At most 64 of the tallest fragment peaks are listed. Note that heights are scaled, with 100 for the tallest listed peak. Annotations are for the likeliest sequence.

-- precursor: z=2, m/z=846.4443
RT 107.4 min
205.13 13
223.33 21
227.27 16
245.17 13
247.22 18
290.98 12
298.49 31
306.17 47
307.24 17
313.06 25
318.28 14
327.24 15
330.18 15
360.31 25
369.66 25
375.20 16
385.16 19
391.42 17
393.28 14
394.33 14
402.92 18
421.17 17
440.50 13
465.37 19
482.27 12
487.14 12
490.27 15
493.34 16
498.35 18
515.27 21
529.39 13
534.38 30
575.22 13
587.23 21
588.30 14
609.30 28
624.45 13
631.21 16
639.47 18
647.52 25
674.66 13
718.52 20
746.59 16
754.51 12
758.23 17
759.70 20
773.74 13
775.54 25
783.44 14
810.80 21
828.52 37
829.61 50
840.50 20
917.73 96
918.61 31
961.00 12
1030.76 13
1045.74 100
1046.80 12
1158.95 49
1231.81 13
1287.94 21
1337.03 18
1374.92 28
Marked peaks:
306.17: y2
718.52: y6
917.73: y8
1045.74: y9
1158.95: y10
1287.94: y11
1374.92: y12
205.13: b2
318.28: b3
775.54: b7
828.52: b8-H2O
534.38: b5 or y4
647.52: b6 or y5
829.61: b8-NH3 or y7-NH3
918.61: y8 iso1
1046.80: y9 iso1
Putative IDs:
#1 FGLSEIQAQAILDMR (0.99)
Modified residues: none | Elemental formula: C74H122N20O23S | Theoretical neutral mass: 1690.8712 Da | Mass error: +1.7 ppm | Matched intensity: 42% | Bonds covered: 8 of 14 | Precursor neutral mass: 1690.874 Da | Residues the ladder does not order: F1-G2, A8-Q9, A10-D13, M14-R15

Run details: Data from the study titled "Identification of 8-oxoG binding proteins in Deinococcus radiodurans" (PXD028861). This one is from Deinococcus radiodurans R1 = ATCC 13939 = DSM 20539. The sample: strain: R1 (ATCC 13939); material: whole-cell lysate; genotype: wild type; treatment: 8-oxoG-modified RNA bait; medium: TGY; time: harvested at OD600 0.8; extract: RNA affinity pull-down eluate. The digesting enzyme was trypsin. Spectra were acquired by HCD fragmentation. Low-resolution MS/MS; allow 0.5 m/z on fragment masses.